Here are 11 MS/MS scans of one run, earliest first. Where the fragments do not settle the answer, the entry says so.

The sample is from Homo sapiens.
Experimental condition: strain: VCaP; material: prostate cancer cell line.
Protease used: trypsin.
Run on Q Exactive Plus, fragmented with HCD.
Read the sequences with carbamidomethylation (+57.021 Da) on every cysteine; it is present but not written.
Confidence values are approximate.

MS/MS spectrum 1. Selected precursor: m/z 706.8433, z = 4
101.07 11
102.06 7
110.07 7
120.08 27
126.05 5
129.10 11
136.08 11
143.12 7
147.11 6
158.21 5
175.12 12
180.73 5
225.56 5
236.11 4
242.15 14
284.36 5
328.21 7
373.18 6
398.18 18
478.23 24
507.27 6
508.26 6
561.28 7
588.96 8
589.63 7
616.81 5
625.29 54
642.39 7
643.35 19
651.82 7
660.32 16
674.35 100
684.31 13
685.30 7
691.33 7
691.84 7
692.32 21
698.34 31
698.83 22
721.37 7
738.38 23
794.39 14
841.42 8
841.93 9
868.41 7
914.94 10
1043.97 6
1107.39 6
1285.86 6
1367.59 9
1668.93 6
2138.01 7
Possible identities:
  LQQHVDKLEHHSTQM[+15.9949]QELFSSER at M+1, 90%
Backbone bonds with an ion: 9 of 22
Source protein: Kinesin-like protein KIF15 (KIF15, Q9NS87)
Position in protein: 743-765
Taxon: Homo sapiens
Annotated peaks: 674.35 -> b11-H2O++, 625.29 -> y5, 120.08 -> immonium F, 478.23 -> y4, 738.38 -> y6, 242.15 -> b2, 175.12 -> y1, 101.07 -> immonium Q, 914.94 -> b15++, 841.42 -> b14++, 721.37 -> b6, 110.07 -> immonium H, 102.06 -> immonium E, 561.28 -> b14+++, 373.18 -> y3-H2O, 507.27 -> b4

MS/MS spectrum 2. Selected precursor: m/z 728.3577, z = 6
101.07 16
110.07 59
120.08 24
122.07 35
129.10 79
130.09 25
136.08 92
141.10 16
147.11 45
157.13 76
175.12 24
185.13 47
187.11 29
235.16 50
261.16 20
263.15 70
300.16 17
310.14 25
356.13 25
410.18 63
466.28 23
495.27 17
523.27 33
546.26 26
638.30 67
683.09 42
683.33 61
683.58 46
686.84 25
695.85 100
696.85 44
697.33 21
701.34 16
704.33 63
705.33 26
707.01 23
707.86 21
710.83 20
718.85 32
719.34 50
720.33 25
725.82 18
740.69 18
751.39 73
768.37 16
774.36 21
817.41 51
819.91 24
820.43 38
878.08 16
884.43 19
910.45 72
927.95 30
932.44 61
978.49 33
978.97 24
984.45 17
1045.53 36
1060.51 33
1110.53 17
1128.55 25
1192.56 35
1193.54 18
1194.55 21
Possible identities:
  LADVM[+15.9949]AQTHIENHSAPPDVTTYTSEHSIQVERPQGSTGSR at M+2, 75%
  LADVM[+15.9949]AQTHIEN[+0.9840]HSAPPDVTTYTSEHSIQVERPQGSTGSR at M+1, 5%
Either deamidation, or the instrument picked a heavier isotope.
Source protein: Disco-interacting protein 2 homolog C (DIP2C, Q9Y2E4)
Position in protein: 192-231
Taxon: Homo sapiens
Annotated peaks for the leading candidate: 136.08 -> immonium Y, 157.13 -> a2, 751.39 -> y14++, 910.45 -> y25+++, 110.07 -> immonium H, 185.13 -> b2, 978.49 -> y18++, 927.95 -> y17++, 546.26 -> b5, 310.14 -> int PPD, 175.12 -> y1, 819.91 -> y15++, 707.01 -> y19+++, 774.36 -> y21+++, 697.33 -> y38^6, 707.86 -> y13++, 884.43 -> y16++, 740.69 -> y20+++, 300.16 -> b3, 1110.53 -> y20++, 878.08 -> y24+++, 101.07 -> immonium Q

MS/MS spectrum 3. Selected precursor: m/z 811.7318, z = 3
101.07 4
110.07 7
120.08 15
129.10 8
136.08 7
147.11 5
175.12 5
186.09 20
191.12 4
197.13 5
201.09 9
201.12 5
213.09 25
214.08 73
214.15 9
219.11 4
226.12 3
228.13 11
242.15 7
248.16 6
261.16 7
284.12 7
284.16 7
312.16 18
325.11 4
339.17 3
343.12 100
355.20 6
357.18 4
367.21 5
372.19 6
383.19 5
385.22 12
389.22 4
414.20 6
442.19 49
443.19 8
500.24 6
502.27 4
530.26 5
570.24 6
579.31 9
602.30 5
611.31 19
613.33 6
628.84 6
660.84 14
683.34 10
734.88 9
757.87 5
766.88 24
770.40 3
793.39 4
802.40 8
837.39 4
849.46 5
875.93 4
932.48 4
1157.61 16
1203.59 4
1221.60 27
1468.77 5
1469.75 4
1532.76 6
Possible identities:
  [+27.9949]-GGAEVQIFAPDVPQM[+15.9949]HVIDHTK, 90%
Backbone bonds with an ion: 15 of 21
Source protein: Glutamine amidotransferase-like class 1 domain-containing protein 3, mitochondrial (GATD3, P0DPI2)
Position in protein: 73-94
Taxon: Homo sapiens
Annotated peaks: 343.12 -> b4, 214.08 -> b3, 442.19 -> b5, 1221.60 -> y10, 213.09 -> int PD, 766.88 -> y13++, 186.09 -> a3, 611.31 -> y10++, 312.16 -> int PDV, 1157.61 -> y10-CH4SO, 120.08 -> immonium F, 660.84 -> y11++, 385.22 -> y3, 228.13 -> int VQ, 683.34 -> b7, 201.09 -> int AE, 579.31 -> y10-CH4SO++, 734.88 -> y13-CH4SO++, 214.15 -> int QI-CO, 129.10 -> y1-H2O, 802.40 -> y14++, 284.12 -> int APD, 242.15 -> int QI, 110.07 -> immonium H, 261.16 -> int IF, 613.33 -> y5, 414.20 -> a5, 1532.76 -> y13, 500.24 -> y4, 628.84 -> y11-CH4SO++, 248.16 -> y2, 147.11 -> y1, 602.30 -> y10-H2O++, 849.46 -> y7, 197.13 -> int VP, 757.87 -> y13-H2O++, 367.21 -> y3-H2O, 383.19 -> int APDV, 101.07 -> immonium Q, 389.22 -> int QIF, 1203.59 -> y10-H2O, 325.11 -> b4-H2O, 219.11 -> int FA, 932.48 -> y16++, 875.93 -> y15++, 357.18 -> int EVQ, 191.12 -> int FA-CO, 793.39 -> y14-H2O++, 770.40 -> y14-CH4SO++, 339.17 -> int EVQ-H2O, 226.12 -> int PQ

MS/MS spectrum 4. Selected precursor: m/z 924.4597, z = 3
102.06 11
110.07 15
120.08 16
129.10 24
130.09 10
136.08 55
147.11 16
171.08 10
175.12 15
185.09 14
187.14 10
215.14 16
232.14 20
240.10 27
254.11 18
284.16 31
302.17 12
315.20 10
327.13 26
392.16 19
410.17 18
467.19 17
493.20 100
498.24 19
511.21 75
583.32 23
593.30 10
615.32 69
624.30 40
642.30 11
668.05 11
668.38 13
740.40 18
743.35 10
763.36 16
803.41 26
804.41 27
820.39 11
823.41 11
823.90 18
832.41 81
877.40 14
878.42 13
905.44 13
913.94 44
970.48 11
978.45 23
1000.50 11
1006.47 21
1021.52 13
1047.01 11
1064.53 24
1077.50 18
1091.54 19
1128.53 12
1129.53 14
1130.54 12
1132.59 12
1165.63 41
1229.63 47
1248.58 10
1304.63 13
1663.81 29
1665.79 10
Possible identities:
  QVHEVGLDGTETYLPPLSM[+15.9949]SQNLAR, 40%
Annotated peaks: 615.32 -> y11++, 136.08 -> immonium Y, 1229.63 -> y11, 1165.63 -> y11-CH4SO, 583.32 -> y11-CH4SO++, 1077.50 -> b20-NH3++, 763.36 -> b14-NH3++, 175.12 -> y1, 110.07 -> immonium H, 878.42 -> b8, 1132.59 -> y10, 820.39 -> b15++, 102.06 -> immonium E, 593.30 -> b5, 1248.58 -> b12-H2O

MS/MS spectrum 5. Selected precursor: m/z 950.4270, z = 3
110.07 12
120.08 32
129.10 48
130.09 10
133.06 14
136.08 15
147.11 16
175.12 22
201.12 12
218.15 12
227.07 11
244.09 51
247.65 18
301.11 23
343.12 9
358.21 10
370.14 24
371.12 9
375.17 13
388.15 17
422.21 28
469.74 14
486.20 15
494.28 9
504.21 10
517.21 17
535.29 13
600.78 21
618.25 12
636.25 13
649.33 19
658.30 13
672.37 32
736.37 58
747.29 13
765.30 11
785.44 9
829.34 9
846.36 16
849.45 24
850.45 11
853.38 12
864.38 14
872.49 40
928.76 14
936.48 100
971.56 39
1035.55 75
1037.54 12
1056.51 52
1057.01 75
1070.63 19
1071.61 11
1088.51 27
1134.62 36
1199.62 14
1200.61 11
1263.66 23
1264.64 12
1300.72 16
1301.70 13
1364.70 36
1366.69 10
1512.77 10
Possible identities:
  CPEGTKPM[+15.9949]LIFAGDDFDVTEDYRR at M+1, 85%
Backbone bonds with an ion: 7 of 23
Source protein: Ribosome production factor 2 homolog (RPF2, Q9H7B2)
Position in protein: 135-158
Taxon: Homo sapiens
Annotated peaks: 1057.01 -> y18-CH4SO++ isotope, 1056.51 -> y18-CH4SO++, 120.08 -> immonium F, 1088.51 -> y18++, 175.12 -> y1, 600.78 -> y9++, 247.65 -> y3++, 136.08 -> immonium Y, 469.74 -> y7++, 658.30 -> y10++, 853.38 -> y14++, 494.28 -> y3

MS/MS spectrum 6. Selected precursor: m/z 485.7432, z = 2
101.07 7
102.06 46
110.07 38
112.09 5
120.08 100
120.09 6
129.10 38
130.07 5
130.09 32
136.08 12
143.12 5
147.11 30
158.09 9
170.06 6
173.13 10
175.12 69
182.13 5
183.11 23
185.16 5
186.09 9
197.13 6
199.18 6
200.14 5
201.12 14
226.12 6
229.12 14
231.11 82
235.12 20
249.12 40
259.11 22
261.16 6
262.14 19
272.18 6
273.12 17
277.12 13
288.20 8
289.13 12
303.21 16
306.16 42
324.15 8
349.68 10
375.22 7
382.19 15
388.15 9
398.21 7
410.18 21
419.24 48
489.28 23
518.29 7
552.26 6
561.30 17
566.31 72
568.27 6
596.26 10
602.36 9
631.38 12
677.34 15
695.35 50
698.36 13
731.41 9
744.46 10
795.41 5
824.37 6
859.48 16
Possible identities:
  [+27.9949]-FPHWLDK, 80%
Annotated peaks: 120.08 -> immonium F, 129.10 -> y1-H2O, 110.07 -> immonium H, 130.09 -> y1-NH3, 147.11 -> y1, 410.18 -> b3, 262.14 -> y2, 273.12 -> b2, 561.30 -> y4, 382.19 -> a3, 698.36 -> y5, 596.26 -> b4, 349.68 -> y5++, 398.21 -> y6++, 375.22 -> y3, 552.26 -> int HWLD, 824.37 -> b6, 795.41 -> y6

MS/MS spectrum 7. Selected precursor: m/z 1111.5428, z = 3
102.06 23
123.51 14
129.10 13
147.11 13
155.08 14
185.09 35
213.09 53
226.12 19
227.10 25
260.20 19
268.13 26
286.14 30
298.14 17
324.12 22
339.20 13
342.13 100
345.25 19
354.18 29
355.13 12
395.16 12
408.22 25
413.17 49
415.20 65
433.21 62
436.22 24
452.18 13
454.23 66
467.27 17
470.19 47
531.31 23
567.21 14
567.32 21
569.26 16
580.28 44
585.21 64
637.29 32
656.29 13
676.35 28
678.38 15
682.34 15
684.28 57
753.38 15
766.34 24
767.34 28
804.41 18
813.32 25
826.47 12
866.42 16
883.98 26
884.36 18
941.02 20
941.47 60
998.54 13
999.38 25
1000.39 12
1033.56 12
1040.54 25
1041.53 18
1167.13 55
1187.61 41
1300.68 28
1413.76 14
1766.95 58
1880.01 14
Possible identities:
  DPEAGDVEADPGLADLPQQLLFVHQGETELK at M+1, 90%
Backbone bonds with an ion: 21 of 30
Source protein: Glutamate-rich WD repeat-containing protein 1 (GRWD1, Q9BQ67)
Position in protein: 388-418
Taxon: Homo sapiens
Annotated peaks: 342.13 -> b3, 454.23 -> int DLPQ, 585.21 -> b6, 941.47 -> y8, 1766.95 -> y15, 684.28 -> b7, 1167.13 -> y21++, 213.09 -> b2, 413.17 -> b4, 470.19 -> b5, 1187.61 -> y10, 185.09 -> a2, 354.18 -> int PQQ, 676.35 -> y6, 1300.68 -> y11, 883.98 -> y15++, 999.38 -> b10, 1040.54 -> y9, 227.10 -> int PE, 813.32 -> b8, 102.06 -> immonium E, 324.12 -> b3-H2O, 567.32 -> int PGLADL, 226.12 -> int PQ, 260.20 -> y2, 884.36 -> b9, 804.41 -> y7, 298.14 -> int PEA, 569.26 -> int PEAGDV, 567.21 -> b6-H2O, 155.08 -> int PG, 1413.76 -> y12, 1880.01 -> y16, 452.18 -> b5-H2O, 129.10 -> y1-H2O, 339.20 -> int LPQ, 147.11 -> y1, 656.29 -> a7, 1033.56 -> y18++, 395.16 -> b4-H2O

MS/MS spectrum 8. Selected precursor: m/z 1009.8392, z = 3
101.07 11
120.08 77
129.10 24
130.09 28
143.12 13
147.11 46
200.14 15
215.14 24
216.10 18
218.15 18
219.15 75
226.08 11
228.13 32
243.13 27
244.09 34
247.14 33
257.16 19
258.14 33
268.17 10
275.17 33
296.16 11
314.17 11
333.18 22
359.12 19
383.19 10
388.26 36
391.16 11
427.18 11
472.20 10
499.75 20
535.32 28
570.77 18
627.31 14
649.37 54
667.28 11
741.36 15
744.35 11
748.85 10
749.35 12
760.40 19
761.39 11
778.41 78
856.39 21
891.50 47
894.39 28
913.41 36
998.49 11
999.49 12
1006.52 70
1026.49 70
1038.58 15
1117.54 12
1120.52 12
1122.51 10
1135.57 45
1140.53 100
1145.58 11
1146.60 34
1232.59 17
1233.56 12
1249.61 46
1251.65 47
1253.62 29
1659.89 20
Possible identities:
  TVGYCQGFNILAALILEVMEGNEGDALK at M+2, 20%
  IMQQETSVPTLKQGLETFKPDYSEQK at M+2, 15%
Different peptides fit this precursor.
Annotated peaks for the leading candidate: 1140.53 -> b10, 120.08 -> immonium F, 147.11 -> y1, 258.14 -> b3, 1253.62 -> b11, 130.09 -> y1-NH3, 129.10 -> y1-H2O, 101.07 -> immonium Q, 1122.51 -> b10-H2O

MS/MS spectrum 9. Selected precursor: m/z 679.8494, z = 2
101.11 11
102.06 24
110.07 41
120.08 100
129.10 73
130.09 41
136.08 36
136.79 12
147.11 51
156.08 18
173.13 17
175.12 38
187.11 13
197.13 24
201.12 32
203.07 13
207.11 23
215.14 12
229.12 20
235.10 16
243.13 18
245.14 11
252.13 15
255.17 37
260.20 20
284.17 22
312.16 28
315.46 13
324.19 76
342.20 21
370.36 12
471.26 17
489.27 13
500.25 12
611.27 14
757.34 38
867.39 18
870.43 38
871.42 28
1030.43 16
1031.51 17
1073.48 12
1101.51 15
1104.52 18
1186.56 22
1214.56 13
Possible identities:
  [+27.9949]-LLSFLEQSEHK, 90%
Backbone bonds with an ion: 7 of 10
Source protein: BRCA1-A complex subunit RAP80 (UIMC1, Q96RL1)
Position in protein: 625-635
Taxon: Homo sapiens
Annotated peaks: 120.08 -> immonium F, 324.19 -> b3-H2O, 129.10 -> y1-H2O, 147.11 -> y1, 130.09 -> y1-NH3, 110.07 -> immonium H, 870.43 -> y7, 757.34 -> y6, 255.17 -> b2, 201.12 -> int LS, 102.06 -> immonium E, 284.17 -> y2, 342.20 -> b3, 243.13 -> int LE, 1104.52 -> y9, 173.13 -> int LS-CO, 471.26 -> b4-H2O, 611.27 -> y5-NH3, 489.27 -> b4, 215.14 -> int LE-CO, 500.25 -> y4, 101.11 -> immonium K

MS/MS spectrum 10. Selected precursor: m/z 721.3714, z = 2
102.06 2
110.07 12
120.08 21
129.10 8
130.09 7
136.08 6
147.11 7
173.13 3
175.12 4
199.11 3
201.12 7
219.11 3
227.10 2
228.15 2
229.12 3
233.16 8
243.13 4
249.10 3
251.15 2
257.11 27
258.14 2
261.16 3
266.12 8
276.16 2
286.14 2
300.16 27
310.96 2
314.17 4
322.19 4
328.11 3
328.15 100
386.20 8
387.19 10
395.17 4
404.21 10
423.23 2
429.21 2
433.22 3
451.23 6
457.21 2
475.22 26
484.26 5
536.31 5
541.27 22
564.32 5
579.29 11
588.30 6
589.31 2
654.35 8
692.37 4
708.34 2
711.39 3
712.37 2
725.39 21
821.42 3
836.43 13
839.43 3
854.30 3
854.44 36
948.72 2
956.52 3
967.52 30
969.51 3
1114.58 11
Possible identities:
  [+27.9949]-LDAFIEALHQEK, 90%
Backbone bonds with an ion: 10 of 11
Source protein: Dynamin-like GTPase OPA1, mitochondrial (OPA1, O60313)
Position in protein: 949-960
Taxon: Homo sapiens
Annotated peaks: 328.15 -> b3, 854.44 -> y7, 967.52 -> y8, 257.11 -> b2, 300.16 -> a3, 475.22 -> b4, 541.27 -> y4, 725.39 -> y6, 120.08 -> immonium F, 836.43 -> y7-H2O, 110.07 -> immonium H, 1114.58 -> y9, 387.19 -> y3-NH3, 404.21 -> y3, 266.12 -> int HQ, 233.16 -> int FI-CO, 129.10 -> y1-H2O, 654.35 -> y5, 386.20 -> y3-H2O, 147.11 -> y1, 130.09 -> y1-NH3, 588.30 -> b5, 451.23 -> int EALH, 484.26 -> y8++, 243.13 -> int IE, 395.17 -> int HQE, 322.19 -> int ALH, 314.17 -> int IEA, 229.12 -> a2, 261.16 -> int FI, 219.11 -> int AF, 258.14 -> y2-H2O, 712.37 -> precursor-H2O++, 102.06 -> immonium E, 251.15 -> int LH, 276.16 -> y2, 457.21 -> b4-H2O

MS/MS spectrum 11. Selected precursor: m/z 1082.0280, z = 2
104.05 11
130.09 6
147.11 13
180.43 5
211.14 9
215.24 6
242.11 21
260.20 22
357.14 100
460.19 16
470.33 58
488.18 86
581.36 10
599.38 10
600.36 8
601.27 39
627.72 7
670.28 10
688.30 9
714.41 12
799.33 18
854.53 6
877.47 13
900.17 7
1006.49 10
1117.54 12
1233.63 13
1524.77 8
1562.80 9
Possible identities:
  [+27.9949]-NVDMLSELVQEYDEPILK, 90%
Backbone bonds with an ion: 12 of 17
Source protein: Nucleosome assembly protein 1-like 4 (NAP1L4, Q99733)
Position in protein: 169-186
Taxon: Homo sapiens
Annotated peaks: 357.14 -> b3, 488.18 -> b4, 470.33 -> y4, 601.27 -> b5, 260.20 -> y2, 242.11 -> b2, 799.33 -> b7-H2O, 460.19 -> a4, 147.11 -> y1, 1233.63 -> y10, 877.47 -> y7, 714.41 -> y6, 1117.54 -> y9-NH3, 104.05 -> immonium M, 581.36 -> y5-H2O, 670.28 -> b6-H2O, 599.38 -> y5, 1562.80 -> y13, 688.30 -> b6, 211.14 -> int PI, 130.09 -> y1-NH3